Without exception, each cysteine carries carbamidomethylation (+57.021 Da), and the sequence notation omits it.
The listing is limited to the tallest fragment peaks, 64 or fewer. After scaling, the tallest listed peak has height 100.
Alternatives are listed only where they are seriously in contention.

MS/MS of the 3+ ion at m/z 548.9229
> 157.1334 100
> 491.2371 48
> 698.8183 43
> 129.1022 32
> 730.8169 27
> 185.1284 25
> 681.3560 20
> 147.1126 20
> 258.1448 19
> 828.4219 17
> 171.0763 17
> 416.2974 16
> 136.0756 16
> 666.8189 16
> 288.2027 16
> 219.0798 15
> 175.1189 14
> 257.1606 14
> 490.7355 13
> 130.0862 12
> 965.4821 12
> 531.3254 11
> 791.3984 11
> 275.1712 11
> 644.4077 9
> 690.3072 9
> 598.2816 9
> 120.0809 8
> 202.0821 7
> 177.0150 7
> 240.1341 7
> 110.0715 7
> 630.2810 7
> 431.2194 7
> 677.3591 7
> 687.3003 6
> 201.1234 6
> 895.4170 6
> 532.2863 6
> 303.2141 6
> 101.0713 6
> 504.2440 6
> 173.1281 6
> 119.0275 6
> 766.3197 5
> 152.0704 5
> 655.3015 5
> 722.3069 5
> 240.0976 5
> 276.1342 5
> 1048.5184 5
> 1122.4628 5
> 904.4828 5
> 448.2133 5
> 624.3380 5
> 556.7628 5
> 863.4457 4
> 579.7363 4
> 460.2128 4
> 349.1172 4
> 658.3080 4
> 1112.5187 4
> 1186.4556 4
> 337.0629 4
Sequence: ALSNM[Oxidation]M[Dioxidation]HFGGYIQK (30%)
Neutral mass: 1643.747 Da
Labelled peaks: 147.1126: y1, 275.1712: y2, 1112.5187: y9, 556.7628: y9^2+, 630.2810: y10^2+, 687.3003: y11^2+, 730.8169: y12^2+, 185.1284: b2, 129.1022: y1-H2O, 130.0862: y1-NH3, 257.1606: y2-H2O, 258.1448: y2-NH3, 598.2816: y10-CH4SO^2+, 655.3015: y11-CH4SO^2+, 698.8183: y12-CH4SO^2+, 722.3069: y12-NH3^2+, 157.1334: a2, 349.1172: internal SNM[Oxidation], 101.0713: imm. Q, 110.0715: imm. H, 120.0809: imm. F, 136.0756: imm. Y

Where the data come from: The specimen is from Homo sapiens. Sample conditions: material: right atrium biopsy; clinical group: mitral valve regurgitation; fraction: 6. The digesting enzyme was trypsin. Instrument: Q Exactive (fragmentation by HCD).